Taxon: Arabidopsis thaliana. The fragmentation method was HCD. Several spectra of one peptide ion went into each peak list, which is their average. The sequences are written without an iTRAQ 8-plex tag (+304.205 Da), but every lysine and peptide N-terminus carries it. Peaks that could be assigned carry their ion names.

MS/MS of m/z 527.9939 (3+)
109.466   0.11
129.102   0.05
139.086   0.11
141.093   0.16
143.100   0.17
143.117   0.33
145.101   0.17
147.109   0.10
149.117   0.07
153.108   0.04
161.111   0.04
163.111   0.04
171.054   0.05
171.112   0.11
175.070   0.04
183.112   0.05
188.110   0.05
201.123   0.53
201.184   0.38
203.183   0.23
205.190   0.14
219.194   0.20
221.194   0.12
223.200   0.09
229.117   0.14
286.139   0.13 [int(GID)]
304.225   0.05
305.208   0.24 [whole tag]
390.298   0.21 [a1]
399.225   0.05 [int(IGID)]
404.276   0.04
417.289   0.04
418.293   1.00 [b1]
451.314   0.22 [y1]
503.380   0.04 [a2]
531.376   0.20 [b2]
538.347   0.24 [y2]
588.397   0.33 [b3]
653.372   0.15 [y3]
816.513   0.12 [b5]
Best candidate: IIGIDIDSK, probability 99%
Chemical formula: C57[13C]14H124N16[15N]2O21
Explained intensity: 44%
Bonds covered: 7 of 8
Source protein: Alcohol dehydrogenase class-3 (ADH2, Q96533)
Location: 222-230
Stretches of unproven order: I4-D5